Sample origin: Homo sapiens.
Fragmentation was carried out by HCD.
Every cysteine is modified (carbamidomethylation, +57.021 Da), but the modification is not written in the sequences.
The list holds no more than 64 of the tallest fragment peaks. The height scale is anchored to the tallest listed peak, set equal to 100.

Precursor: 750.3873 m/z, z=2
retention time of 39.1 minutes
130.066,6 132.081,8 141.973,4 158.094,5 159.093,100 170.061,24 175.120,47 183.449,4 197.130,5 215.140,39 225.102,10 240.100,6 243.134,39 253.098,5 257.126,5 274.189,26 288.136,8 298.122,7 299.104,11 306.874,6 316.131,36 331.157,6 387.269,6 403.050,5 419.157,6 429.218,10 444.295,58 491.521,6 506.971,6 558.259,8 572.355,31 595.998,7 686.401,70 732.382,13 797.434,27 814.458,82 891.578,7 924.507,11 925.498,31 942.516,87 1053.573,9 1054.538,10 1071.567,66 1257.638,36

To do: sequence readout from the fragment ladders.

Precursor: m/z 750.3873; charge: 2+; neutral mass: 1498.760 Da.

y series (read from the C-terminus; start 19.018, water plus a proton):
y1 175.120: +156.102 = R
y2 274.189: +99.069 = V
y3 387.269: +113.080 = L/I
y4 444.295: +57.026 = G
y5 572.355: +128.060 = Q
y6 686.401: +114.046 = N
y7 814.458: +128.057 = Q
y8 942.516: +128.058 = Q
y9 1071.567: +129.051 = E
y10 1257.638: +186.071 = W
Subtracting the last y ion from MH+: 242.13 = a gap that fits E + L/I, or K + N (order open)

b ions read from the N-terminal end; the starting point is a proton (1.007):
b2 243.134: +242.127 = a gap that fits E + L/I, or K + N (order open)
b3 429.218: +186.084 = W
b4 558.259: +129.041 = E

What the steps support is [242.127 Da]WEQQNQGLVR; they leave the rest open. Any L could be I.

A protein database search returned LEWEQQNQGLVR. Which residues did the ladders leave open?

The gap of 242.127 is LE, calculated 242.127.
Peptide mass: 1498.753 Da (calculated).

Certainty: 99%
Peaks accounted for: imm. W = 159.093, y8 = 942.516, y7 = 814.458, y6 = 686.401, y9 = 1071.567, y4 = 444.295, y1 = 175.120, a2 = 215.140, b2 = 243.134, y10 = 1257.638, int EW = 316.131, y5 = 572.355, y8-NH3 = 925.498, y7-NH3 = 797.434, y2 = 274.189, y9-NH3 = 1054.538, b3 = 429.218, b4 = 558.259, int EW-CO = 288.136, int EW-H2O = 298.122, y3 = 387.269, int QQ = 257.126, y1-NH3 = 158.094